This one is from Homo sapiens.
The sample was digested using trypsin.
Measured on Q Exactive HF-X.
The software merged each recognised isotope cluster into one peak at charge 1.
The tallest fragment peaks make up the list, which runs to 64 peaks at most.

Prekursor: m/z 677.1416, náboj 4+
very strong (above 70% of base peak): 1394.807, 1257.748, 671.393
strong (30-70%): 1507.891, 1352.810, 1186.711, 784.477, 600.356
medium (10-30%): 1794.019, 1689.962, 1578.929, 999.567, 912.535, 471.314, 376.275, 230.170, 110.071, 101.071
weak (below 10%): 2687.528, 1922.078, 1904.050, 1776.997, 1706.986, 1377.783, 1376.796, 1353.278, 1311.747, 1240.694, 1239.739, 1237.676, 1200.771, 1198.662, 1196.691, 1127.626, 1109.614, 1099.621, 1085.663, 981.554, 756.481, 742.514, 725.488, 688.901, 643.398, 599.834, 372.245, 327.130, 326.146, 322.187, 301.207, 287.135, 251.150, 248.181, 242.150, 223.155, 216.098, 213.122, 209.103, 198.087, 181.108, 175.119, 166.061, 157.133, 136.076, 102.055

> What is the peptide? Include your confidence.
(tmt)-AAVEALQSQALHATSQQPLRK(tmt)
Reliability: very strong, 99%

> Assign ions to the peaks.
101.071  imm(Q)
102.055  imm(E)
110.071  imm(H)
181.108  HA-CO internal
198.087  QS-H2O internal
209.103  HA internal
216.098  QS internal
223.155  LH-CO internal
230.170  whole tag
242.150  LQ internal
251.150  LH internal
287.135  SQA internal
301.207  b1
322.187  ALH internal
372.245  b2
376.275  y1
471.314  b3
600.356  b4
643.398  a5
671.393  b5
688.901  y10-H2O++
725.488  y4-NH3
742.514  y4
756.481  a6
784.477  b6
912.535  b7
981.554  b8-H2O
999.567  b8
1085.663  y7
1109.614  b9-H2O
1127.626  b9
1186.711  y8
1198.662  b10
1239.739  y9-H2O
1257.748  y9
1311.747  b11
1353.278  p++
1376.796  y10-H2O
1377.783  y10-NH3
1394.807  y10
1507.891  y11
1578.929  y12
1689.962  y13-NH3
1706.986  y13
1776.997  y14-NH3
1794.019  y14
1922.078  y15

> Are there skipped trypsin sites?
The peptide has 1, after R20.

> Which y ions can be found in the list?
y1, y4, y7, y8, y9, y10, y11, y12, y13, y14 and y15.

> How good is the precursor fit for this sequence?
The calculated m/z is 677.1420, so the error is -0.6 ppm.

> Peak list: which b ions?
b1, b2, b3, b4, b5, b6, b7, b8, b9, b10 and b11.